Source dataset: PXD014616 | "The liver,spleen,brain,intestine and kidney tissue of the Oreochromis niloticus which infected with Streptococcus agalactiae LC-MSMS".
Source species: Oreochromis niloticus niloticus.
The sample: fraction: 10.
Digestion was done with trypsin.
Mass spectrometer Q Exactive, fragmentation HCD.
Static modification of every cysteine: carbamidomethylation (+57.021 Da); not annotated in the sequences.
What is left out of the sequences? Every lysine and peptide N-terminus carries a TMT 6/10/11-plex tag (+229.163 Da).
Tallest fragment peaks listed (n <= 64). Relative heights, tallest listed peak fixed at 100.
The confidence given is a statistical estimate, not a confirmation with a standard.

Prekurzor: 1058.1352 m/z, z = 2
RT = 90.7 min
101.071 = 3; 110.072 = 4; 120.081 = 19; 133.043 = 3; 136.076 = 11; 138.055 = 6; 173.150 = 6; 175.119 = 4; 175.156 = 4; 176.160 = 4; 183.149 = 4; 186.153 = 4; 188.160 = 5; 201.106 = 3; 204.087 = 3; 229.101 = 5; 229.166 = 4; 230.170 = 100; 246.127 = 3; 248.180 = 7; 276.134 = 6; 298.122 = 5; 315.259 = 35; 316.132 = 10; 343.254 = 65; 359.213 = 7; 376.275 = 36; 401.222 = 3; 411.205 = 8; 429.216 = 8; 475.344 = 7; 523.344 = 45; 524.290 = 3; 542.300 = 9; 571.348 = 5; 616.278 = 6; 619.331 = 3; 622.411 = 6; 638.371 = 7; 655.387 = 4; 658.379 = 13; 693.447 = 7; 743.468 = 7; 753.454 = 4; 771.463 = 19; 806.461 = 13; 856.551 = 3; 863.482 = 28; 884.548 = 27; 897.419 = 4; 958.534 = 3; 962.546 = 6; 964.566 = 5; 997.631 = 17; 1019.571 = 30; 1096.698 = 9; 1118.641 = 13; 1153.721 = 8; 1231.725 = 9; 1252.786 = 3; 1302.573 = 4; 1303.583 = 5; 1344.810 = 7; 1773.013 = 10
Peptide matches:
  LPMSIIIVGVGPADFK - almost certain
Modifications: only the fixed ones; Molecular formula: C94[13C]8H169N19[15N]2O24S; Mass error: -1.0 ppm; Share of listed intensity explained: 79%; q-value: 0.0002; From protein: Copine-3 (CPNE1, A0A669BJ73); Species: Oreochromis niloticus; Observed mass: 2114.256 Da; Residues whose order the peaks leave open: P2-M3, P12-A13
Ions assigned:
120.081,F immonium
201.106,int PM-CO
229.101,int PM
230.170,intact tag
298.122,int PMS-H2O
315.259,a1+
316.132,int PMS
343.254,b1+
376.275,y1+
429.216,int PMSI
523.344,y2+
542.300,int PMSII
571.348,b3+
638.371,y3+
655.387,int PMSIII
658.379,b4+
743.468,a5+
753.454,b5-H2O+
771.463,b5+
806.461,y5+
856.551,a6+
863.482,y6+
884.548,b6+
962.546,y7+
997.631,b7+
1019.571,y8+
1096.698,b8+
1118.641,y9+
1153.721,b9+
1231.725,y10+
1252.786,b10+
1344.810,y11+
1773.013,y15+